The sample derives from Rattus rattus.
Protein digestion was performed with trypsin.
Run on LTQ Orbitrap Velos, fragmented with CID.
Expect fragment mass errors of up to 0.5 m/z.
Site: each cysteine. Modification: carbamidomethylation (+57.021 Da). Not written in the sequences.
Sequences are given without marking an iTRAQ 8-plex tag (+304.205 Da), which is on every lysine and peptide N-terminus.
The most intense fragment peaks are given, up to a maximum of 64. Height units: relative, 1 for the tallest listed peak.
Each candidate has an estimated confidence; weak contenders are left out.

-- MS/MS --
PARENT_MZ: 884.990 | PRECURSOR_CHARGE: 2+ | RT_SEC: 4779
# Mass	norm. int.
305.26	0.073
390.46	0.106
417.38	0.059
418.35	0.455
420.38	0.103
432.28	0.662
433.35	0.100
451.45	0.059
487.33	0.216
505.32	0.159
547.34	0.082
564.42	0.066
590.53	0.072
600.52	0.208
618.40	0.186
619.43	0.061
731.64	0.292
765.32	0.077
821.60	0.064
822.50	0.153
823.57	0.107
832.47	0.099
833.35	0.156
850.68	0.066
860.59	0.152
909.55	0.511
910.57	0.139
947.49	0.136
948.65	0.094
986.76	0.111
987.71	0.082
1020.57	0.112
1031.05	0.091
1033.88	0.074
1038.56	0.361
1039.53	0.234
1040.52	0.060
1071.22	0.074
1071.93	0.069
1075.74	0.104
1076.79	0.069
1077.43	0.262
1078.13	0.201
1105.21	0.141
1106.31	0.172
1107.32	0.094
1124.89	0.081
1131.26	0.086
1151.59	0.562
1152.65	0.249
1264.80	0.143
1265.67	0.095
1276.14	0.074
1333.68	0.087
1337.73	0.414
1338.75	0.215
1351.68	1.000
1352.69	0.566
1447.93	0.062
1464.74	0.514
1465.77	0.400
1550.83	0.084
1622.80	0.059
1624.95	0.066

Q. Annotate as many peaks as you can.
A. 432.28 (y4), 547.34 (y5 +D), 765.32 (y7 +AF), 822.50 (y8 +G), 909.55 (y9 +S), 1038.56 (y10 +E), 1151.59 (y11 +L), 1264.80 (y12 +I), 1351.68 (y13 +S), 418.35 (b1 +I), 505.32 (b2 +S), 618.40 (b3 +I), 731.64 (b4 +L), 860.59 (b5 +E), 947.49 (b6 +S), 1075.74 (b8 +GA), 1337.73 (b10 +FD), 1020.57 (y10-H2O), 1333.68 (y13-H2O), 487.33 (b2-H2O), 600.52 (b3-H2O), 390.46 (a1), 590.53 (a3), 433.35 (y4 isotope), 619.43 (b3 isotope), 910.57 (y9 isotope), 948.65 (b6 isotope), 1039.53 (y10 isotope), 1076.79 (b8 isotope), 1152.65 (y11 isotope), 1265.67 (y12 isotope), 1338.75 (b10 isotope), 1352.69 (y13 isotope)

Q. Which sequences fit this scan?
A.
1. ISILESGAFDGLSR | very high

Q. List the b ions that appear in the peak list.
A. b1, b2, b3, b4, b5, b6, b8 and b10.

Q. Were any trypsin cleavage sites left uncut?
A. None present.

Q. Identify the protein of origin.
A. Leucine-rich repeats and immunoglobulin-like domains 1 (Lrig1, M0RB60, Rattus norvegicus), residues 180 to 193; number of other genes with the same peptide: 1.